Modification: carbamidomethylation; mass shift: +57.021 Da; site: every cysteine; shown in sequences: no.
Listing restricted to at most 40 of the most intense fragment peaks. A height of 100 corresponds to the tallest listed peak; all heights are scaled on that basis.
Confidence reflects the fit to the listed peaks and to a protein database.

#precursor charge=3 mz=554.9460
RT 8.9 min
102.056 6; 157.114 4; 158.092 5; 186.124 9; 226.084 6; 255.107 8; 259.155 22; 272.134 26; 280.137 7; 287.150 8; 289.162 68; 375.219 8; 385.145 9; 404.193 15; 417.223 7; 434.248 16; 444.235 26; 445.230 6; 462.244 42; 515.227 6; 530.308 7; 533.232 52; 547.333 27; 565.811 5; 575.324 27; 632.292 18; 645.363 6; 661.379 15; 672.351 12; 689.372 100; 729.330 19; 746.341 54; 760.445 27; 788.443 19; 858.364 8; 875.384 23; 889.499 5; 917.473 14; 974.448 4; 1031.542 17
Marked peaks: 289.162 is y2 +NR; 404.193 is y3 +D; 533.232 is y4 +E; 632.292 is y5 +V; 746.341 is y6 +N; 875.384 is y7 +E; 974.448 is y8 +V; 375.219 is b3 +RFA; 462.244 is b4 +S; 575.324 is b5 +I; 689.372 is b6 +N; 788.443 is b7 +V; 917.473 is b8 +E; 1031.542 is b9 +N; 565.811 is b10^2 +V; 158.092 is y1-NH3; 272.134 is y2-NH3; 515.227 is y4-H2O; 729.330 is y6-NH3; 858.364 is y7-NH3; 287.150 is b2-NH3; 444.235 is b4-H2O; 672.351 is b6-NH3; 434.248 is a4; 547.333 is a5; 661.379 is a6; 760.445 is a7; 102.056 is E immonium
Rank 1: RFASINVENVEDNR (very strong)
Error: +2.4 ppm
Bond coverage: 10 of 13
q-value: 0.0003

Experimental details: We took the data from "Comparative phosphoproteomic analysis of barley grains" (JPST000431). Embryos isolated from barley seeds; protein extraction, trypsin digestion, phosphopeptide enrichment by HAMMOC (hydroxy acid-modified metal oxide chromatography); LC-MS/MS on a TripleTOF 5600. The sample: organism: Hordeum vulgare; material: seed embryo; extract: phosphopeptide enrichment (HAMMOC). Digestion of the proteins employed trypsin. Mass spectrometer used: TripleTOF 5600.